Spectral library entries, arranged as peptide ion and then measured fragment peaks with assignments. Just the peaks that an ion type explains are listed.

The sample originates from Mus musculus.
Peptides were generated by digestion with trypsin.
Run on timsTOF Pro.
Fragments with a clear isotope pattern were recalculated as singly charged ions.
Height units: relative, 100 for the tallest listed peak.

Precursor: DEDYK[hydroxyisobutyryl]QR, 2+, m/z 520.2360
286.150 12 y2-NH3
360.100 22 b3
454.206 6 y6-NH3^2
517.301 40 y3
662.356 5 y4-H2O
680.368 17 y4
737.299 23 b5
777.388 5 y5-H2O
795.394 100 y5
Confidence in the match: highly likely